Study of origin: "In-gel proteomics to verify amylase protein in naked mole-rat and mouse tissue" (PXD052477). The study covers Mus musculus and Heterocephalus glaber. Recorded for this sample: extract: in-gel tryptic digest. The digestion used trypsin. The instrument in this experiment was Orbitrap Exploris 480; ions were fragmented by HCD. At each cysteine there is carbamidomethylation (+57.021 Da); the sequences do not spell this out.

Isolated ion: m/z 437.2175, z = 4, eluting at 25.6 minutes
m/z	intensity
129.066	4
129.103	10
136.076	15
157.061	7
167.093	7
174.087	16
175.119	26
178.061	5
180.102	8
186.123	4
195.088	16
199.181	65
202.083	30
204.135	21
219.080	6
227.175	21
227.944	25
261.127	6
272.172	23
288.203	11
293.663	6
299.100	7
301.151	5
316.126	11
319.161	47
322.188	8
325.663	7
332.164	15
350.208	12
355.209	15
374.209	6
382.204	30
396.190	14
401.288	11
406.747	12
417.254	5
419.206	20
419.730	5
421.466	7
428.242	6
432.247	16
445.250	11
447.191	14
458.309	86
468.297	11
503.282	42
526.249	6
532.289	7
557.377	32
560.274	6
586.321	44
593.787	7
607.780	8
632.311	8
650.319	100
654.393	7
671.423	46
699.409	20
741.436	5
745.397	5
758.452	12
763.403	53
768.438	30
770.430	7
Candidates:
- GHFDHSKELYIM[+15.9949]PR 0.90
Precursor error: +3.1 ppm | Share of listed intensity explained: 12% | Bond coverage: 6 of 13 | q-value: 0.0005 | Measured neutral mass: 1744.841 Da | Residues whose order the peaks leave open: G1-H2, F3-L9
Peaks accounted for: imm. Y = 136.076 | a2 = 167.093 | y1 = 175.119 | b2 = 195.088 | y2 = 272.172 | y3-64 = 355.209 | y3 = 419.206 | b9^2 = 526.249 | y4 = 532.289 | b10^2 = 607.780
Likely co-fragmented peptide: NSNVGLIR, charge 2, m/z 436.75; its peaks: b2 = 202.083 | y2 = 288.203 | b3 = 316.126 | y3 = 401.288 | y4 = 458.309 | y5 = 557.377 | y6 = 671.423 | y7 = 758.452